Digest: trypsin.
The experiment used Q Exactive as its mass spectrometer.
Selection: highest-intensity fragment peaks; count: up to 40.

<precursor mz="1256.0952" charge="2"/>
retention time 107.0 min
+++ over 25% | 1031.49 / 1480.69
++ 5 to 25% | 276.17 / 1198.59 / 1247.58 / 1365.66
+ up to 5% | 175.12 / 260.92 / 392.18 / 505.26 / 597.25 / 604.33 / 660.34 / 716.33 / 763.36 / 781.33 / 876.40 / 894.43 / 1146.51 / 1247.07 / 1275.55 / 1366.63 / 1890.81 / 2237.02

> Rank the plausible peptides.
DIYLVYSPEREDPGNPNFETR
Assignment confidence: 0.99

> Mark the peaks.
* 175.12 = y1
* 276.17 = y2
* 392.18 = b3
* 505.26 = b4
* 604.33 = b5
* 716.33 = y12^2
* 763.36 = y6
* 1031.49 = y9
* 1146.51 = y10
* 1198.59 = y20^2
* 1247.07 = prec-H2O^2
* 1247.58 = prec-NH3^2
* 1275.55 = y11
* 1365.66 = b11
* 1480.69 = b12
* 1890.81 = y16-NH3

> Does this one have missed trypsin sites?
Uncut after R10; total 1.